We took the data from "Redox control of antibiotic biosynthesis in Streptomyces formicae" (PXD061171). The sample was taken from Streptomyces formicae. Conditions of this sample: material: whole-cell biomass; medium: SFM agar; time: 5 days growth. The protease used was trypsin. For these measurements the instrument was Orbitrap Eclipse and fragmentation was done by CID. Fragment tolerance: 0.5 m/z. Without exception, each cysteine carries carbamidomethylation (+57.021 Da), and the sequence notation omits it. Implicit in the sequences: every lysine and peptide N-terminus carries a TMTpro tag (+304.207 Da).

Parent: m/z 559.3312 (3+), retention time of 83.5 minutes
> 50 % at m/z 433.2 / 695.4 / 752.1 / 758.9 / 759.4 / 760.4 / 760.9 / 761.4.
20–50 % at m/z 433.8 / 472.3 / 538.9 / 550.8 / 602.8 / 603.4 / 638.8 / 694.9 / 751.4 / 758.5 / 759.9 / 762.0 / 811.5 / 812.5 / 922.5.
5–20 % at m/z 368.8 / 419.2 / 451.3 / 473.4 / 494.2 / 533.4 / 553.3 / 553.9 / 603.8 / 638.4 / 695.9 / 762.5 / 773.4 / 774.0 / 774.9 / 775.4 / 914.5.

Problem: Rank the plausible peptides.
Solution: QFREPLEALLR 0.99

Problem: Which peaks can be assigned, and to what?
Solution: b3 2+ at 368.8, b1 at 433.2, y4 at 472.3, b7 2+ at 602.8, b8 2+ at 638.8, b9 2+ at 694.9, b10 2+ at 751.4, y7 at 811.5

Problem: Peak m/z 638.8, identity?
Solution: The peak at m/z 638.8 is the ion b8 2+, which here means the first 8 residues (QFREPLEA), charge 2+.